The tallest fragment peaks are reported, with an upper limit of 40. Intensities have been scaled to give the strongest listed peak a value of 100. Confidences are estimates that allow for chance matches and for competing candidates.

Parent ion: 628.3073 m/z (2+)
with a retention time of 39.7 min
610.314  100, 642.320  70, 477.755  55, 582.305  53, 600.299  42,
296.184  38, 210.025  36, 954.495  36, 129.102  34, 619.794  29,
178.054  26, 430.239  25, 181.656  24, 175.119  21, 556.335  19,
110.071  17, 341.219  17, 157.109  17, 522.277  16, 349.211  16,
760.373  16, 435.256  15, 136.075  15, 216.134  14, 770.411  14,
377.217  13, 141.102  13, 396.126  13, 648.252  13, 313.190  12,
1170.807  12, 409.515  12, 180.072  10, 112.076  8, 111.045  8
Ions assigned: y_1 at 175.12, y_4 at 430.24, y_6 at 642.32, y_7 at 770.41, y_9 at 954.50, y_9++ at 477.76, y_1-H2O at 157.11, precursor-NH3++ at 619.79
Potential peptides:
  WDPSKPDGTPR: 0.99
Modifications: none | Monoisotopic mass: 1254.5993 Da | Intensity explained: 30% | Cleavages seen: 5 of 10 | Organism: Mycobacterium tuberculosis | Measured neutral mass: 1254.600 Da | Residues whose order the peaks leave open: W1-D2, P3-S4, P6-D7, G8-P10

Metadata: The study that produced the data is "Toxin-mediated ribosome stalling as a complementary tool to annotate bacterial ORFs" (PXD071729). The sample originates from Mycobacterium tuberculosis H37Rv. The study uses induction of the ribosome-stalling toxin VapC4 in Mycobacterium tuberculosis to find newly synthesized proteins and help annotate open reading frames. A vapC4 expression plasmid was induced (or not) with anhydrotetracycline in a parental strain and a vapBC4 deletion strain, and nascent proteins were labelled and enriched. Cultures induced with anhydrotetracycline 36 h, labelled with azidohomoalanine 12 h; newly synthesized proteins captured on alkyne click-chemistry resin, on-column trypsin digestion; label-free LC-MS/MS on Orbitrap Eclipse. Proteolytic enzyme: trypsin. Measured on Orbitrap Eclipse.